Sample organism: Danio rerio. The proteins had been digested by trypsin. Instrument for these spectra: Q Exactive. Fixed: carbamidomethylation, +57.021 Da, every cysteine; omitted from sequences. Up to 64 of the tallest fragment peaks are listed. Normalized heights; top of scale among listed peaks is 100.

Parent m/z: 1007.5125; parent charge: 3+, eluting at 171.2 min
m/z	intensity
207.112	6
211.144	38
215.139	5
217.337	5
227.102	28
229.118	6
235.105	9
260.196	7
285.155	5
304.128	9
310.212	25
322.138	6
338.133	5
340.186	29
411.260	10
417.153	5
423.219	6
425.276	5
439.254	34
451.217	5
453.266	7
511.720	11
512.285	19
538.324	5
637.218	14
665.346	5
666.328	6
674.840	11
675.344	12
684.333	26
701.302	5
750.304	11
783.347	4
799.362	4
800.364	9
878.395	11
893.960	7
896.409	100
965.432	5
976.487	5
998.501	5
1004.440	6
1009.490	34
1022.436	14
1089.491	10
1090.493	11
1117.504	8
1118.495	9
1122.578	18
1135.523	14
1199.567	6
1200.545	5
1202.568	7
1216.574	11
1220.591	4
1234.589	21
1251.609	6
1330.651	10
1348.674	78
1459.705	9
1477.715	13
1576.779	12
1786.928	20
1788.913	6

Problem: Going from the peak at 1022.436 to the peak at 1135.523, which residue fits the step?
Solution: It works out to 113.087, which fits leucine or isoleucine (L/I) (residue mass 113.084).

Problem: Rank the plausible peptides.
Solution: YASICQQNGLVPIVEPEILPDGDHDLK [highly likely]

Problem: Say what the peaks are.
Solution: [(207.112, "a2"), (211.144, "internal PI"), (227.102, "internal EP"), (229.118, "internal VE"), (235.105, "b2"), (260.196, "y2"), (285.155, "internal NGL"), (304.128, "b3-H2O"), (310.212, "internal LVP"), (322.138, "b3"), (340.186, "internal PEI"), (417.153, "internal CQQ"), (439.254, "internal PIVE"), (512.285, "y4"), (637.218, "internal PDGDHD"), (665.346, "internal PIVEPE"), (666.328, "y6-H2O"), (674.840, "y12++"), (675.344, "y12++ iso1"), (684.333, "y6"), (799.362, "y7"), (878.395, "y8-H2O"), (893.960, "y16++"), (896.409, "y8"), (965.432, "b8"), (1004.440, "b9-H2O"), (1009.490, "y9"), (1022.436, "b9"), (1117.504, "b10-H2O"), (1118.495, "b10-NH3"), (1122.578, "y10"), (1135.523, "b10"), (1216.574, "b11-H2O"), (1234.589, "b11"), (1251.609, "y11"), (1330.651, "y12-H2O"), (1348.674, "y12"), (1459.705, "y13-H2O"), (1477.715, "y13"), (1576.779, "y14"), (1786.928, "y16")]